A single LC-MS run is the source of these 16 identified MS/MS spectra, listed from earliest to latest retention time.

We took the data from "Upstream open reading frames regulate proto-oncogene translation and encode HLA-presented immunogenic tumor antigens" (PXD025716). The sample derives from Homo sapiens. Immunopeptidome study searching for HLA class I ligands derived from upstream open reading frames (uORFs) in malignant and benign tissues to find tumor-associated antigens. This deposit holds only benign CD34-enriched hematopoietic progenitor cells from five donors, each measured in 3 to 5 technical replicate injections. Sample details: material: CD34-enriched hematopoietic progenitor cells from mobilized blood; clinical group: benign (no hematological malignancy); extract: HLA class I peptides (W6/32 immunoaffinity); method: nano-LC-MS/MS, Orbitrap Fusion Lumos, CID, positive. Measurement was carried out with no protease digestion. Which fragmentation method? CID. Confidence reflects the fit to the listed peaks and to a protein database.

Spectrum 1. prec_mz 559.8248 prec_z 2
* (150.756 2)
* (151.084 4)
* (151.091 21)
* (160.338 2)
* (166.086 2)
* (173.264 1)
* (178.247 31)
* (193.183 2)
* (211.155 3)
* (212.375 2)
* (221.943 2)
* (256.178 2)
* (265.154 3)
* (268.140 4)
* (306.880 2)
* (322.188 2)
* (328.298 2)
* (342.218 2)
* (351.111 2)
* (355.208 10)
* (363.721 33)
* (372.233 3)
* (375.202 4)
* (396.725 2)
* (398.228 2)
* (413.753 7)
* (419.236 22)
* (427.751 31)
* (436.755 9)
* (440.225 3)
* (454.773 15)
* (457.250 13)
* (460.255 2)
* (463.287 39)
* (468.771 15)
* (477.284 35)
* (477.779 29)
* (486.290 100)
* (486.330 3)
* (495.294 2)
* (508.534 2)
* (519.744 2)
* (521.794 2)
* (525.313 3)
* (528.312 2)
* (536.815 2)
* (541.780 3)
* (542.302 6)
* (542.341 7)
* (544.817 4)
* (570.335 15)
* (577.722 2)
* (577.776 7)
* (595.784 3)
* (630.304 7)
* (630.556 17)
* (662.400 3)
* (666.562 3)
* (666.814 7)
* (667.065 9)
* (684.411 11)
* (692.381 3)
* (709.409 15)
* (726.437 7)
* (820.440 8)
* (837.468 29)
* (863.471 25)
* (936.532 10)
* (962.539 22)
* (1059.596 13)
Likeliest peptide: RVSNIRQVF (confidence 99%)
Labelled peaks: {"166.086": "y(1)", "256.178": "b(2)", "265.154": "y(2)", "355.208": "b(6)-NH3²⁺", "363.721": "b(6)²⁺", "375.202": "y(3)-H2O", "419.236": "b(7)-NH3²⁺", "427.751": "b(7)²⁺", "440.225": "b(4)-NH3", "457.250": "b(4)", "468.771": "b(8)-NH3²⁺", "477.284": "b(8)²⁺", "542.341": "a(5)", "570.335": "b(5)", "662.400": "y(5)", "709.409": "b(6)-NH3", "726.437": "b(6)", "837.468": "b(7)-NH3", "863.471": "y(7)", "936.532": "b(8)-NH3", "962.539": "y(8)"}

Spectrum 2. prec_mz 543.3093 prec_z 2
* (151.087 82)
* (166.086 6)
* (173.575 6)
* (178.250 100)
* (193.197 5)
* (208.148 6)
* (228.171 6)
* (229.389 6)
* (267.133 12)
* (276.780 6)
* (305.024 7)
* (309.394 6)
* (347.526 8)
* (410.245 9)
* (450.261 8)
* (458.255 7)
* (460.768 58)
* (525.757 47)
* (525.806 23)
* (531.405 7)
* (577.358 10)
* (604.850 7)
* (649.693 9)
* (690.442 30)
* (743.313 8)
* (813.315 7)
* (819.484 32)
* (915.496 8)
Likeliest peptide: AVLRHLETF (confidence 99%)
Labelled peaks: {"166.086": "y(1)", "267.133": "y(2)", "410.245": "b(7)²⁺", "458.255": "y(7)²⁺", "460.768": "b(8)²⁺", "577.358": "b(5)", "690.442": "b(6)", "819.484": "b(7)", "915.496": "y(7)"}

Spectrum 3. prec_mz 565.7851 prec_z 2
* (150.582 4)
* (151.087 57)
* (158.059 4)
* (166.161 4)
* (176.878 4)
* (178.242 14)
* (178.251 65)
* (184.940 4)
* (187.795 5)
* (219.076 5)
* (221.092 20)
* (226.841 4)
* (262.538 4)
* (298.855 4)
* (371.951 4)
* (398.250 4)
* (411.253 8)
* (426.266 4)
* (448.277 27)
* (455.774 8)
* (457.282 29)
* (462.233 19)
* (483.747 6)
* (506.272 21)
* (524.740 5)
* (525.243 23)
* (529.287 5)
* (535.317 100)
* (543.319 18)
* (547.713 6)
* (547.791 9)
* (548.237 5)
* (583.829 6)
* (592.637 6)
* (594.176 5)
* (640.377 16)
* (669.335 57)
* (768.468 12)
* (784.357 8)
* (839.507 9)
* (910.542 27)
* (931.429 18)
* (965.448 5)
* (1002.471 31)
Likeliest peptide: KAFDYPSRF (confidence 99%)
Labelled peaks: {"462.233": "b(4)", "506.272": "y(4)", "669.335": "y(5)", "784.357": "y(6)", "931.429": "y(7)", "1002.471": "y(8)"}

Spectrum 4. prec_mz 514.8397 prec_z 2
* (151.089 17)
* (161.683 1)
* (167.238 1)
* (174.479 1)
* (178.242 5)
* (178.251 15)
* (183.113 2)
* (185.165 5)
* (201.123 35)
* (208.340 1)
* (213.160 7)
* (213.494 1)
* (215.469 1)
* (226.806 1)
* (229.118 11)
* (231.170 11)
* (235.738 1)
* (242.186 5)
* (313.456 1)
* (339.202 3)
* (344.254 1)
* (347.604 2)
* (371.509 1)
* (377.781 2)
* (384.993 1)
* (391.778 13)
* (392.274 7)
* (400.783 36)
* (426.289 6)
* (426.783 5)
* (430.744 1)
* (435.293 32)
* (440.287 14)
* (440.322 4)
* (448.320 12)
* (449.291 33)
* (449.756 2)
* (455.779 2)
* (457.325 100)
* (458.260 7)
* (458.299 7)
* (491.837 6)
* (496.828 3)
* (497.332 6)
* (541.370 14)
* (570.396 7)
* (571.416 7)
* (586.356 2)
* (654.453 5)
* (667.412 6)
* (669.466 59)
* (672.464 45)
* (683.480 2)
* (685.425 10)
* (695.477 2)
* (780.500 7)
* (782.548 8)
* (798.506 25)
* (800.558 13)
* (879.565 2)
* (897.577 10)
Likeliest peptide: DLKTKVLVL (confidence 99%)
Labelled peaks: {"201.123": "a(2)", "213.160": "y(2)-H2O", "229.118": "b(2)", "231.170": "y(2)", "242.186": "int. LK", "339.202": "b(3)-H2O", "344.254": "y(3)", "391.778": "y(7)-H2O²⁺", "392.274": "y(7)-NH3²⁺", "400.783": "y(7)²⁺", "440.287": "b(8)-H2O²⁺", "440.322": "int. KVLV", "448.320": "y(8)-H2O²⁺", "449.291": "b(8)²⁺", "457.325": "y(8)²⁺", "458.260": "b(4)", "571.416": "y(5)", "586.356": "b(5)", "654.453": "y(6)-H2O", "667.412": "b(6)-H2O", "672.464": "y(6)", "685.425": "b(6)", "780.500": "b(7)-H2O", "782.548": "y(7)-H2O", "798.506": "b(7)", "800.558": "y(7)", "879.565": "b(8)-H2O", "897.577": "b(8)"}

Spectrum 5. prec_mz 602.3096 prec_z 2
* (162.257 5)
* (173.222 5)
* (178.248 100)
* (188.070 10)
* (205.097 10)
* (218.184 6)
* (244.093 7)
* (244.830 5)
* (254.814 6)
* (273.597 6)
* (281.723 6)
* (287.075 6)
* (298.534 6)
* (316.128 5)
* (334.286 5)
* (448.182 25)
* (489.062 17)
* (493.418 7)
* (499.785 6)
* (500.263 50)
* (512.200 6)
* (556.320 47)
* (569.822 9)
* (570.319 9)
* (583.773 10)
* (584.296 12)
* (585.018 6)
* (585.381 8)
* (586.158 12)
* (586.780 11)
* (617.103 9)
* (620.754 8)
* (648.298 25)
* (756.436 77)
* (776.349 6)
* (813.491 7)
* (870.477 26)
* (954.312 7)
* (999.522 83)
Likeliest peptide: RSALQSINEW (confidence 99%)
Labelled peaks: {"205.097": "y(1)", "244.093": "int. NE", "316.128": "y(2)-H2O", "448.182": "y(3)", "500.263": "b(9)²⁺", "556.320": "b(5)", "648.298": "y(5)", "756.436": "b(7)", "776.349": "y(6)", "870.477": "b(8)", "999.522": "b(9)"}

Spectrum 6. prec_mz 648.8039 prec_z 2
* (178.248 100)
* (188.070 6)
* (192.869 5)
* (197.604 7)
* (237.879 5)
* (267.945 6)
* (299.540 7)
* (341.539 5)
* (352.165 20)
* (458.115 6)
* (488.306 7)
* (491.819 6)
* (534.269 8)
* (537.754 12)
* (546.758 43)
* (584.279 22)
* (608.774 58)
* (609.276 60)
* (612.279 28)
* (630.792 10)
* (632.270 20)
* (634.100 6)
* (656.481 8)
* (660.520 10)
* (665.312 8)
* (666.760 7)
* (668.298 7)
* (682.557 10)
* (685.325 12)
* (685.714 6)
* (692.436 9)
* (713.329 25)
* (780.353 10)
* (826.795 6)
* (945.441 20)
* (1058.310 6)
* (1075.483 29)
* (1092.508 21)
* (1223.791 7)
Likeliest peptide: QSRPDTPYFW (confidence 90%)
Labelled peaks: {"352.165": "y(2)", "537.754": "b(9)-H2O²⁺", "546.758": "b(9)²⁺", "584.279": "b(5)", "612.279": "y(4)", "668.298": "b(6)-NH3", "685.325": "b(6)", "713.329": "y(5)", "945.441": "b(8)", "1075.483": "b(9)-NH3", "1092.508": "b(9)"}

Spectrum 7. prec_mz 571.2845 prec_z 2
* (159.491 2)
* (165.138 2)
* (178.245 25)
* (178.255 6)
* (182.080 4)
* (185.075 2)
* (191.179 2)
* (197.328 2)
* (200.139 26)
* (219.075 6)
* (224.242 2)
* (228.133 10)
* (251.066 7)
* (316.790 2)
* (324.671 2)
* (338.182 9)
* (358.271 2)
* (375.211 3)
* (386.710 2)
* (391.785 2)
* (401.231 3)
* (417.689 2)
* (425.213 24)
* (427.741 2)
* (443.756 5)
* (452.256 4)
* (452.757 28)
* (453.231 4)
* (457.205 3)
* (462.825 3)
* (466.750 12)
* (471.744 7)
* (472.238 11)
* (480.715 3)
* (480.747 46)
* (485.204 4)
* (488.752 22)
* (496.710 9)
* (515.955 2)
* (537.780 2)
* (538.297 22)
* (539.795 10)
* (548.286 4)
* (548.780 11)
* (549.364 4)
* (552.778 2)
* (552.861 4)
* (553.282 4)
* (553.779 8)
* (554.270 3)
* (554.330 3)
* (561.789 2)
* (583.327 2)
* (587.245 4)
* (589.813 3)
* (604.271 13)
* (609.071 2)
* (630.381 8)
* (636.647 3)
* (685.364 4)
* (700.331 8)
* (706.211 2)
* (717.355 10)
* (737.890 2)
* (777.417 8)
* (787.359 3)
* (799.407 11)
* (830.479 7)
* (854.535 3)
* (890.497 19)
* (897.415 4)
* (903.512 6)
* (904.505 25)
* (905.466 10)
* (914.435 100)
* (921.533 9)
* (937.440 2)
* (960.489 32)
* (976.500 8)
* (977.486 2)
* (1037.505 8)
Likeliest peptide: NIDNFLSRY (confidence 99%)
Labelled peaks: {"182.080": "y(1)", "200.139": "a(2)", "228.133": "b(2)", "338.182": "y(2)", "425.213": "y(3)", "457.205": "b(4)", "471.744": "b(8)-H2O²⁺", "472.238": "b(8)-NH3²⁺", "480.747": "b(8)²⁺", "538.297": "y(4)", "587.245": "b(5)-NH3", "604.271": "b(5)", "685.364": "y(5)", "700.331": "b(6)-NH3", "717.355": "b(6)", "787.359": "b(7)-NH3", "799.407": "y(6)", "897.415": "y(7)-NH3", "914.435": "y(7)", "960.489": "b(8)"}

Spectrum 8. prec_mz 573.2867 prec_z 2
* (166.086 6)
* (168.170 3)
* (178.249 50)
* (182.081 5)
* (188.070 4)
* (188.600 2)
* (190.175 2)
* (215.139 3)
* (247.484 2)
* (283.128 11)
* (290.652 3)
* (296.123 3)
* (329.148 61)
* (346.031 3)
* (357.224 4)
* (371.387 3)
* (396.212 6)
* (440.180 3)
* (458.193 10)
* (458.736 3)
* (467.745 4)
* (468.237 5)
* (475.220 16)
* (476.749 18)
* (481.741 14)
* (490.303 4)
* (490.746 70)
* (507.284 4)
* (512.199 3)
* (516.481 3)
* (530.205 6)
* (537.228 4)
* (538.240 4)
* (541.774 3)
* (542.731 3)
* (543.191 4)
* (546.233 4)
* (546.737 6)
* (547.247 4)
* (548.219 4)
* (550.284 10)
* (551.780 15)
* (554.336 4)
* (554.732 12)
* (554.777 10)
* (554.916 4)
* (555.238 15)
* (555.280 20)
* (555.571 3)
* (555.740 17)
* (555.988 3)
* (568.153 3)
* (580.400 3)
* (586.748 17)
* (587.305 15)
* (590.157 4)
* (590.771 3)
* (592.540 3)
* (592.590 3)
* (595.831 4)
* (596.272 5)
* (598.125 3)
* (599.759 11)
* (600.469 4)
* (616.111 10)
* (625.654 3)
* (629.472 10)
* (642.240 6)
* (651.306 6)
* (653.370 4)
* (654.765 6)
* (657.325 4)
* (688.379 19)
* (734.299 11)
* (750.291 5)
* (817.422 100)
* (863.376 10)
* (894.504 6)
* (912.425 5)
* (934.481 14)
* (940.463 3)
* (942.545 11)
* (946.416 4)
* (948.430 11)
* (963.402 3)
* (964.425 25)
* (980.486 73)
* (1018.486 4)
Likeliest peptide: RTVSMLEYF (confidence 98%)
Labelled peaks: {"166.086": "y(1)", "329.148": "y(2)", "357.224": "b(3)", "440.180": "y(3)-H2O", "458.193": "y(3)", "481.741": "b(8)-H2O²⁺", "490.746": "b(8)²⁺", "688.379": "b(6)", "817.422": "b(7)", "980.486": "b(8)"}

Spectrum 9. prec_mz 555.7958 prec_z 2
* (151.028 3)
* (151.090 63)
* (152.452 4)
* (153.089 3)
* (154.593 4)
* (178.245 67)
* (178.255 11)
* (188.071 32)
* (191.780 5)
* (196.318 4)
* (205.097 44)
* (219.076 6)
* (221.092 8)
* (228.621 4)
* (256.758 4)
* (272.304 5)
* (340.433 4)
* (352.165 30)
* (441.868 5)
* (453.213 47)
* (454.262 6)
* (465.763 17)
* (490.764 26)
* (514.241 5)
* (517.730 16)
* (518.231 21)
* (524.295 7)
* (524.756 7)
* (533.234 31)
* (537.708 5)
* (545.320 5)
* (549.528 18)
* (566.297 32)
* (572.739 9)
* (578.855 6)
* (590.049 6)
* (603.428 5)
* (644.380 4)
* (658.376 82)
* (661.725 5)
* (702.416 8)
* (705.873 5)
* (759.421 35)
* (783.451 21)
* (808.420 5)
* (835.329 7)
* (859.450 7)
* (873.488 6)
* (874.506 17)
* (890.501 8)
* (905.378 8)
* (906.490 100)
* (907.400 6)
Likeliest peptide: SSKEIITFW (confidence 99%)
Labelled peaks: {"205.097": "y(1)", "352.165": "y(2)", "453.213": "y(3)", "566.297": "y(4)", "658.376": "b(6)", "759.421": "b(7)", "808.420": "y(6)", "906.490": "b(8)"}

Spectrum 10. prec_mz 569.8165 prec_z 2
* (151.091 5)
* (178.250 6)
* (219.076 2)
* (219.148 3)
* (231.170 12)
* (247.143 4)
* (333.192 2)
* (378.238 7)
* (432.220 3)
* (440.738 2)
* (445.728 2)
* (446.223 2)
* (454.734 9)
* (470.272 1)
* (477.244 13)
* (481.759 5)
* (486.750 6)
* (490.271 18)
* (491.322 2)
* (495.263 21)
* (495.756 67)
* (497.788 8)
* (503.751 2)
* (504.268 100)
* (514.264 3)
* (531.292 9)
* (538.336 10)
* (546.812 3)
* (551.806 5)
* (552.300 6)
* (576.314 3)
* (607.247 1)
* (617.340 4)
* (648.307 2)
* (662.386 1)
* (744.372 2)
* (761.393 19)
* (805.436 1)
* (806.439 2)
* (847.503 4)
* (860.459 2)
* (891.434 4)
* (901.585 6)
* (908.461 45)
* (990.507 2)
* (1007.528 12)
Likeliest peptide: GSFGKGNLFVL (confidence 99%)
Labelled peaks: {"219.148": "int. FV-CO", "231.170": "y(2)", "247.143": "int. FV", "333.192": "int. FGK", "378.238": "y(3)", "432.220": "int. GNLF", "445.728": "b(9)-H2O²⁺", "446.223": "b(9)-NH3²⁺", "454.734": "b(9)²⁺", "477.244": "b(5)", "491.322": "y(4)", "495.263": "b(10)-H2O²⁺", "495.756": "b(10)-NH3²⁺", "497.788": "y(9)²⁺", "504.268": "b(10)²⁺", "648.307": "b(7)", "662.386": "y(6)", "744.372": "b(8)-NH3", "761.393": "b(8)", "847.503": "y(8)", "891.434": "b(9)-NH3", "908.461": "b(9)", "990.507": "b(10)-NH3", "1007.528": "b(10)"}

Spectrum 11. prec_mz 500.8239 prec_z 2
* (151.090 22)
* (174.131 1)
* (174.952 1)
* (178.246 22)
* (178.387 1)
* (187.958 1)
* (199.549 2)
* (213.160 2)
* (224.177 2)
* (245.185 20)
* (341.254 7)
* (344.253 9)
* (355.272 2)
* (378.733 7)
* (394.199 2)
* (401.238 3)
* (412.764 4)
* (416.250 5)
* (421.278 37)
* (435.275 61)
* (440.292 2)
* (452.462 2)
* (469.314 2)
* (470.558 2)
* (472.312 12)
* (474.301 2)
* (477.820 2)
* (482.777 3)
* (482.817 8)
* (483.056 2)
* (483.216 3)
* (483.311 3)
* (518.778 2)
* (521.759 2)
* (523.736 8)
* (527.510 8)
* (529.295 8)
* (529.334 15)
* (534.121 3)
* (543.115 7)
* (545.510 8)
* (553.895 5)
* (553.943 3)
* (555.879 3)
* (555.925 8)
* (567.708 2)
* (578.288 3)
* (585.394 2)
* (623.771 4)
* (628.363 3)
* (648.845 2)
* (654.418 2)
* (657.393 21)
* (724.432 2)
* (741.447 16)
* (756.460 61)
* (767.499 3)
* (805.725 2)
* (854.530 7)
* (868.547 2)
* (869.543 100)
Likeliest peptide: KSSLLQVLI (confidence 99%)
Labelled peaks: {"213.160": "int. VL", "245.185": "y(2)", "344.253": "y(3)", "378.733": "b(7)²⁺", "401.238": "int. SSLL", "416.250": "b(4)", "435.275": "b(8)²⁺", "472.312": "y(4)", "529.334": "b(5)", "585.394": "y(5)", "657.393": "b(6)", "756.460": "b(7)", "767.499": "y(7)-H2O", "854.530": "y(8)-H2O", "869.543": "b(8)"}

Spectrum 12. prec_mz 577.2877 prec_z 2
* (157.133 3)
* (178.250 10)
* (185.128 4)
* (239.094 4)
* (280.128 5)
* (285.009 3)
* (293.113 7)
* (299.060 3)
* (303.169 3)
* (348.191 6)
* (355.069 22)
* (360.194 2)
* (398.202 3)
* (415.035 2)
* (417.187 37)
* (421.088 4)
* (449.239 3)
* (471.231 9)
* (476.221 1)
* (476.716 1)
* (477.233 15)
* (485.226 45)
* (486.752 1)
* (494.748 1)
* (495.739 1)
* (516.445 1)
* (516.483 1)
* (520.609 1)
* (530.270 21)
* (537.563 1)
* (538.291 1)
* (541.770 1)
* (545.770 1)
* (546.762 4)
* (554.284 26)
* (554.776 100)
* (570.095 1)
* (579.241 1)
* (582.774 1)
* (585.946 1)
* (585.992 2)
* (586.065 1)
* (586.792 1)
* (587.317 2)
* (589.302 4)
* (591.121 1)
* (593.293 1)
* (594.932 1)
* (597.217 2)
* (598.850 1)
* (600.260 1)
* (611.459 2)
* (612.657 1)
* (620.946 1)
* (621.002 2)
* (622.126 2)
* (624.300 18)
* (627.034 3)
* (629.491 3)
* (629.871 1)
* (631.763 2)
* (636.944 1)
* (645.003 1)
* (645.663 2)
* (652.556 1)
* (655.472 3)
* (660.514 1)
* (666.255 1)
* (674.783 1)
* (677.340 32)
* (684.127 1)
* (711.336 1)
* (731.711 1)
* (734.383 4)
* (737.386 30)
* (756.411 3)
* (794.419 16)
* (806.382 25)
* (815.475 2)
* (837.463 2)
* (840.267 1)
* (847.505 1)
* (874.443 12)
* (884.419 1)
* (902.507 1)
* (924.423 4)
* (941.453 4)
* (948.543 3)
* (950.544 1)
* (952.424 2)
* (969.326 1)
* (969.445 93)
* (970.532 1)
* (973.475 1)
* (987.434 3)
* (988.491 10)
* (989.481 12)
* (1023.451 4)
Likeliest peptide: AIYEFIHNF (confidence 99%)
Labelled peaks: {"157.133": "a(2)", "185.128": "b(2)", "280.128": "y(2)", "293.113": "int. YE", "348.191": "b(3)", "417.187": "y(3)", "449.239": "a(4)", "476.221": "y(7)-H2O²⁺", "476.716": "y(7)-NH3²⁺", "477.233": "b(4)", "485.226": "y(7)²⁺", "494.748": "b(8)²⁺", "530.270": "y(4)", "541.770": "y(8)²⁺", "624.300": "b(5)", "677.340": "y(5)", "737.386": "b(6)", "806.382": "y(6)", "874.443": "b(7)", "952.424": "y(7)-NH3", "969.445": "y(7)", "988.491": "b(8)"}

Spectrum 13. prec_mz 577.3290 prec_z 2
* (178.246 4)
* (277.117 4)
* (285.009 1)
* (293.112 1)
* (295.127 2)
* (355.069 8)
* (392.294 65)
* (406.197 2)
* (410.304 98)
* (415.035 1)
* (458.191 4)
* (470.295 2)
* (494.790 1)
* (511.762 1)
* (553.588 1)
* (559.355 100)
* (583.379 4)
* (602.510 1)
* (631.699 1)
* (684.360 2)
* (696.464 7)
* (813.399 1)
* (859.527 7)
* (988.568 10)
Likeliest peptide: KVLEILYEF (confidence 90%)
Labelled peaks: {"277.117": "y(2)-H2O", "295.127": "y(2)", "458.191": "y(3)", "470.295": "b(4)", "494.790": "b(8)²⁺", "583.379": "b(5)", "684.360": "y(5)", "696.464": "b(6)", "813.399": "y(6)", "859.527": "b(7)", "988.568": "b(8)"}

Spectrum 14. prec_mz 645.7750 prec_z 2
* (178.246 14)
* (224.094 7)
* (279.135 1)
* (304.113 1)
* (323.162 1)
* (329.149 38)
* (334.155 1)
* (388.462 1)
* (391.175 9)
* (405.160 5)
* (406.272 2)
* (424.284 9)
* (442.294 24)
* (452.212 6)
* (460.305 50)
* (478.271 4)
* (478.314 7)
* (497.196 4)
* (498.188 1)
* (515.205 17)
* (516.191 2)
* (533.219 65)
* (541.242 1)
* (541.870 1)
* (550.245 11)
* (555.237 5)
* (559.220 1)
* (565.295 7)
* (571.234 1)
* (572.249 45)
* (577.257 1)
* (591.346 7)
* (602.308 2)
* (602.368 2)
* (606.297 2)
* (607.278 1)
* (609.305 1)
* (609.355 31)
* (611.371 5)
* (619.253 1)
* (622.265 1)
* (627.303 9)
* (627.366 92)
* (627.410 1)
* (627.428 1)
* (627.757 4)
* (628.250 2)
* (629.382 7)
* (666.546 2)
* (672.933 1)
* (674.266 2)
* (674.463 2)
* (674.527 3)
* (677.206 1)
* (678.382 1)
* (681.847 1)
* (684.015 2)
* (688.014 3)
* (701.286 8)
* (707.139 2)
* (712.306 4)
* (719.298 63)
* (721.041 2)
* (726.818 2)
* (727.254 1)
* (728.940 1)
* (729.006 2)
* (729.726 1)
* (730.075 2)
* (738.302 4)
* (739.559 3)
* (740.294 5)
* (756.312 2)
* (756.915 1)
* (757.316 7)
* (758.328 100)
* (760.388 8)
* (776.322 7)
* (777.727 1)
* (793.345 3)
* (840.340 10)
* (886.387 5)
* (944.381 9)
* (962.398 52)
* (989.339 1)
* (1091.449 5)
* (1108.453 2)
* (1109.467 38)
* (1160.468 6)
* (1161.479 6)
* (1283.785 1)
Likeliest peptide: TSDTQWGWFY (confidence 99%)
Labelled peaks: {"304.113": "b(3)", "329.149": "y(2)", "334.155": "int. WF", "391.175": "int. GWF", "405.160": "b(4)", "515.205": "b(5)-H2O", "516.191": "b(5)-NH3", "533.219": "b(5)", "572.249": "y(4)", "577.257": "int. WGWF", "701.286": "b(6)-H2O", "719.298": "b(6)", "758.328": "y(5)", "776.322": "b(7)", "886.387": "y(6)", "944.381": "b(8)-H2O", "962.398": "b(8)", "1091.449": "b(9)-H2O", "1109.467": "b(9)"}

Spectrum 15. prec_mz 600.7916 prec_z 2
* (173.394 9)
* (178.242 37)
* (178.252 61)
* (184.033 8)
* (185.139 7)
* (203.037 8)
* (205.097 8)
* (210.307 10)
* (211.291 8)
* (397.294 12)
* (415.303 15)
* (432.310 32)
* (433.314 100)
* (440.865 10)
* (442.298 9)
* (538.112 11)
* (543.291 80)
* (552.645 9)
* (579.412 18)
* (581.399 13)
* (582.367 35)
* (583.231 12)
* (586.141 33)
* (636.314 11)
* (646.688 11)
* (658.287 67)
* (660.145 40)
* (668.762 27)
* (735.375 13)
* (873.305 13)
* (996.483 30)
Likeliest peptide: M[Oxidation]AYLYPLQW (confidence 90%)
Labelled peaks: {"205.097": "y(1)", "543.291": "y(4)", "658.287": "b(5)", "996.483": "b(8)"}

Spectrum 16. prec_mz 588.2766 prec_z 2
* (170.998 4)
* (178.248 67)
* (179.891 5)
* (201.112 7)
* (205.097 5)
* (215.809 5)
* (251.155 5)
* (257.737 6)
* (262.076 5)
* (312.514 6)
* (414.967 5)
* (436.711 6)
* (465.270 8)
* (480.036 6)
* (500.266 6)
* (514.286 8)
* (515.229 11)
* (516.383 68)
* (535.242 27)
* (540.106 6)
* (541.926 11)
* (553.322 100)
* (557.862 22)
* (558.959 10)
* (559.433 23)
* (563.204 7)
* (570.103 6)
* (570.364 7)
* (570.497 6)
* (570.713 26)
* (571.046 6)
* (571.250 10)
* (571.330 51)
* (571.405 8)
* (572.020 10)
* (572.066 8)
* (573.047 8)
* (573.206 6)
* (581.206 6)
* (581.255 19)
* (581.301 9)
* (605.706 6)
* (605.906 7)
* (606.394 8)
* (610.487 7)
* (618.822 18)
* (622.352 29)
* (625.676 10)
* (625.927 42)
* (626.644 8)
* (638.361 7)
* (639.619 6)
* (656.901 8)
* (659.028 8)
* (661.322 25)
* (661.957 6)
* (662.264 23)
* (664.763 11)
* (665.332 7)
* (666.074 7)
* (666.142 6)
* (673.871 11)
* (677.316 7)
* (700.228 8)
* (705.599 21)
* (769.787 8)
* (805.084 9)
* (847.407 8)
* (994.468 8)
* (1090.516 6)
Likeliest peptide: ATEVLM[Oxidation]WFY (confidence 90%)
Labelled peaks: {"514.286": "b(5)", "515.229": "y(3)", "661.322": "b(6)", "662.264": "y(4)", "847.407": "b(7)", "994.468": "b(8)"}